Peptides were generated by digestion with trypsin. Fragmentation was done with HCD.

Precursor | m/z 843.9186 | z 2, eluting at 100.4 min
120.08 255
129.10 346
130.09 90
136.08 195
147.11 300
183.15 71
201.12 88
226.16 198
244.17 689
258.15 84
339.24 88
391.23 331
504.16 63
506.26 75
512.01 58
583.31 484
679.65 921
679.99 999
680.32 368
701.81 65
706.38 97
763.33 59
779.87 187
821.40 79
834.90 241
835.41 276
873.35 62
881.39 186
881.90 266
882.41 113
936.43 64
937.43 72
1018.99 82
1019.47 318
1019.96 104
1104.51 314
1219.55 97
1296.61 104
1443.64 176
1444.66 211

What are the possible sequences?
#1 KPIEDPAN[Deamidated]DTVDFPK (0.99)

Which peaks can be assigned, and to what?
120.08 → imm(F)
129.10 → y1-H2O
130.09 → y1-NH3
147.11 → y1
201.12 → internal TV
226.16 → b2
244.17 → y2
339.24 → b3
391.23 → y3
506.26 → y4
583.31 → b5
706.38 → y6
779.87 → y14^2
821.40 → y7
835.41 → precursor-NH3^2
936.43 → y8
937.43 → y8 iso1
1219.55 → y11
1296.61 → b12
1444.66 → y13-NH3

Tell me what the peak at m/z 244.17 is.
Ion y2 is the peak at m/z 244.17: the last 2 residues (PK), charge 1+.